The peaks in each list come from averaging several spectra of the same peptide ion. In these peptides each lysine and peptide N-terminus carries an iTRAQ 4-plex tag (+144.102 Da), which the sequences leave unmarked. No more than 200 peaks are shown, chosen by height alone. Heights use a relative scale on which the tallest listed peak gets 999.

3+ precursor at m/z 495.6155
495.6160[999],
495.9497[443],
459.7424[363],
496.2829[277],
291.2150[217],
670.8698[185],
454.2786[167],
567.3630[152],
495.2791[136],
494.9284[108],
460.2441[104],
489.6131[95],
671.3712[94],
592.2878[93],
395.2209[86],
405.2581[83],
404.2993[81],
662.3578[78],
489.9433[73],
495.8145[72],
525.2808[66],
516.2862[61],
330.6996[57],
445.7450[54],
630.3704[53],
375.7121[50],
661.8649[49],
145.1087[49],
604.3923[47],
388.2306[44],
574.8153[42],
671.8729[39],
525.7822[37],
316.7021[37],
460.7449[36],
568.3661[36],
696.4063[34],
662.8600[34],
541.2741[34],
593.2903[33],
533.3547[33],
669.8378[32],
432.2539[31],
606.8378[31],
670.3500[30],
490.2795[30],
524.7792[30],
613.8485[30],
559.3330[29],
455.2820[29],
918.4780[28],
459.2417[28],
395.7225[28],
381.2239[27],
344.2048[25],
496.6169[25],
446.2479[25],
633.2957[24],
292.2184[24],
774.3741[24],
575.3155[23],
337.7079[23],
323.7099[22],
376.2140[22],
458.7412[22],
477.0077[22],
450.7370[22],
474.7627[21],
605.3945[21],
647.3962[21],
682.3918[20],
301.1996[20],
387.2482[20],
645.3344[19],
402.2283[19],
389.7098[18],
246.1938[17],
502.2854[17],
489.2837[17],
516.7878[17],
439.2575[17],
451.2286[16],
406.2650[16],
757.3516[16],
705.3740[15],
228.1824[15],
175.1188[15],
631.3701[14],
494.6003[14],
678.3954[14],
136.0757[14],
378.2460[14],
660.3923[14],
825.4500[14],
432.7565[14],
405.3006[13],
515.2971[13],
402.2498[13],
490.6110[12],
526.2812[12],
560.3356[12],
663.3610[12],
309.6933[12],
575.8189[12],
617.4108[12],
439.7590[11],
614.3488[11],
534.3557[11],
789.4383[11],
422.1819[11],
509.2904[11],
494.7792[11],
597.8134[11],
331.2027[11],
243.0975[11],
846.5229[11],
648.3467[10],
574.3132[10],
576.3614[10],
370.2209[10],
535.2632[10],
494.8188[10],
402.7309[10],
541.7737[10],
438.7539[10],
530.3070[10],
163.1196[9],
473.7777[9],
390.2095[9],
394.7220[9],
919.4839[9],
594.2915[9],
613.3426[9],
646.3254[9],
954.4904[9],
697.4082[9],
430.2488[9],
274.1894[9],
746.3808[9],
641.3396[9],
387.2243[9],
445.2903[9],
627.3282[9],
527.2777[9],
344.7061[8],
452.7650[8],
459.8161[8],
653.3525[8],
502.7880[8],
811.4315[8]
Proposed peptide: NKEEEIYK, 0.95; or EKNEEIYK, 0.05
Modifications: only the fixed ones
Chemical formula: C58[13C]9H109N14[15N]3O20
Monoisotopic mass: 1483.8248 Da
Intensity explained: 56%
Bond coverage: 7 of 7
Peak assignments (best match):
| m/z | ion |
|---|---|
| 495.6160 | precursor³⁺ |
| 495.9497 | precursor³⁺ M+1 |
| 459.7424 | b5²⁺ |
| 496.2829 | precursor³⁺ M+2 |
| 291.2150 | y1 |
| 454.2786 | y2 |
| 567.3630 | y3 |
| 460.2441 | b5²⁺ M+1 |
| 489.6131 | precursor-H2O³⁺ |
| 395.2209 | b4²⁺ |
| 489.9433 | precursor-H2O³⁺ M+1 |
| 516.2862 | b6²⁺ |
| 330.6996 | b3²⁺ |
| 145.1087 | cleaved tag |
| 460.7449 | b5²⁺ M+2 |
| 568.3661 | y3 M+1 |
| 696.4063 | y4 |
| 490.2795 | precursor-H2O³⁺ M+2 |
| 613.8485 | y7²⁺ |
| 455.2820 | y2 M+1 |
| 918.4780 | b5 |
| 395.7225 | b4²⁺ M+1 |
| 496.6169 | precursor³⁺ M+3 |
| 292.2184 | y1 M+1 |
| 450.7370 | b5-H2O²⁺ |
| 516.7878 | b6²⁺ M+1 |
| 451.2286 | b5-NH3²⁺ |
| 678.3954 | y4-H2O |
| 136.0757 | Imm-Y |
| 660.3923 | b3 |
| 825.4500 | y5 |
| 402.2498 | internal-KE |
| 490.6110 | precursor-H2O³⁺ M+3 |
| 614.3488 | y7²⁺ M+1 |
| 789.4383 | b4 |
| 597.8134 | b7²⁺ |
| 331.2027 | b3²⁺ M+1 |
| 919.4839 | b5 M+1 |
| 954.4904 | y6 |
| 697.4082 | y4 M+1 |
| 274.1894 | y1-NH3 |

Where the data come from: Sample: Plasmodium falciparum. Ion dissociation was performed by HCD.